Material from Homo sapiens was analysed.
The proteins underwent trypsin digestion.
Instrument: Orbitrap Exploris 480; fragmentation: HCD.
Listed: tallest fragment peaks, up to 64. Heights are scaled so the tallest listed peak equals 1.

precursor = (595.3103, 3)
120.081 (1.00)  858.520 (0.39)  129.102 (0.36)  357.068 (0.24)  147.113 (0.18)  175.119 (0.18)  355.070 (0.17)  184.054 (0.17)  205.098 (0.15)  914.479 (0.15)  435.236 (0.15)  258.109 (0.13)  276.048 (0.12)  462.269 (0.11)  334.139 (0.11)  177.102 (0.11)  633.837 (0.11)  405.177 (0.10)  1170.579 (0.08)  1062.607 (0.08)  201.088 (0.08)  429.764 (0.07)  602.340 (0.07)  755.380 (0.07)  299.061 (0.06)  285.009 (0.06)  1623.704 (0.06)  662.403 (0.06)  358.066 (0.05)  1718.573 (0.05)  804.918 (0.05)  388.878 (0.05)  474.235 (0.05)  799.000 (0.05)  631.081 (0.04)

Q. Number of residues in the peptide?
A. Peptide length = 16 residues.

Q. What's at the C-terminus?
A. Arginine (R).

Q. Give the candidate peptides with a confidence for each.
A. FGEAIGM[Oxidation]GFPVKVPYR (confidence 99%)

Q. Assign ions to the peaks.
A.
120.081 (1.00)[imm F]  858.520 (0.39)[y7]  129.102 (0.36)[?]  357.068 (0.24)[?]  147.113 (0.18)[?]  175.119 (0.18)[y1]  355.070 (0.17)[?]  184.054 (0.17)[?]  205.098 (0.15)[b2]  914.479 (0.15)[?]  435.236 (0.15)[y3]  258.109 (0.13)[internal GEA]  276.048 (0.12)[?]  462.269 (0.11)[?]  334.139 (0.11)[b3]  177.102 (0.11)[a2]  633.837 (0.11)[y11++]  405.177 (0.10)[b4]  1170.579 (0.08)[?]  1062.607 (0.08)[y9]  201.088 (0.08)[internal EA]  429.764 (0.07)[y7++]  602.340 (0.07)[?]  755.380 (0.07)[?]  299.061 (0.06)[?]  285.009 (0.06)[?]  1623.704 (0.06)[?]  662.403 (0.06)[y5]  358.066 (0.05)[?]  1718.573 (0.05)[?]  804.918 (0.05)[?]  388.878 (0.05)[?]  474.235 (0.05)[?]  799.000 (0.05)[?]  631.081 (0.04)[?]